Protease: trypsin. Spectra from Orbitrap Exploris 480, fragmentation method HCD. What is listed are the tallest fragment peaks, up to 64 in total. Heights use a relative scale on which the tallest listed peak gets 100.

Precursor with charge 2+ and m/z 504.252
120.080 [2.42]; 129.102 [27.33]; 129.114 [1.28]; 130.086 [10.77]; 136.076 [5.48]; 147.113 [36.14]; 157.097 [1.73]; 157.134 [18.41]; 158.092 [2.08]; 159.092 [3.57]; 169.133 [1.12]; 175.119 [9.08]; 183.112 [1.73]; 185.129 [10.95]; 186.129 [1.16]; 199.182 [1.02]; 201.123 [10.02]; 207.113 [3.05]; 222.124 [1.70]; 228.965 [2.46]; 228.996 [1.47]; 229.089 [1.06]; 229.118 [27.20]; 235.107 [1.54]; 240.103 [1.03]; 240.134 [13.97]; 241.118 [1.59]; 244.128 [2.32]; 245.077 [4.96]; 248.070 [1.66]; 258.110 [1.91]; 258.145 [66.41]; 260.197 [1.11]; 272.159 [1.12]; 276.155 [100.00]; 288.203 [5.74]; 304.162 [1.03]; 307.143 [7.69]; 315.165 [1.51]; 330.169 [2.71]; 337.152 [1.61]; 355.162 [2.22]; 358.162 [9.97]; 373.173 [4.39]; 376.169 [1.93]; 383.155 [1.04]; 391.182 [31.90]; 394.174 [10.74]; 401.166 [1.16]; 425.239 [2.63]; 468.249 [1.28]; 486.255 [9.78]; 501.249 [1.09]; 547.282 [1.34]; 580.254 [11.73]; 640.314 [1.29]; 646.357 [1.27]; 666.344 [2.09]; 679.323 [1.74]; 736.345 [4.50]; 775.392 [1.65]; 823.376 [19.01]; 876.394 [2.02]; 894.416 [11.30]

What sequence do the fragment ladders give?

Precursor record: m/z 504.252 | charge 2+ | neutral mass 1006.489 Da.

y series, C-terminal end first, starting from the mass of water plus a proton (19.018):
y1 147.113: +128.095 = K
y2 307.143: +160.030 = C(+57.02)
y3 394.174: +87.031 = S
y4 580.254: +186.080 = W
y5 679.323: +99.069 = V
y6 736.345: +57.022 = G
y7 823.376: +87.031 = S
y8 894.416: +71.040 = A
From the final y ion to the full peptide (MH+): 113.08 = L/I

We read the b series from the N-terminus, starting from a proton (1.007):
b2 185.129: +184.122 = possibly A + L/I
b3 272.159: +87.030 = S

We match the spectrum to IASGVWSC[Carbamidomethyl]K, calculated mass 1006.491 Da. The steps do not tell L from I, so the letters chosen there are not shown by the ladders.

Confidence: almost certain
Peak identities: 147.113: y1, 307.143: y2, 394.174: y3, 580.254: y4, 679.323: y5, 736.345: y6, 823.376: y7, 894.416: y8, 185.129: b2, 272.159: b3, 129.102: y1-H2O, 130.086: y1-NH3, 376.169: y3-H2O, 157.134: a2, 244.128: internal-SGV, 315.165: internal-ASGV, 159.092: Imm-W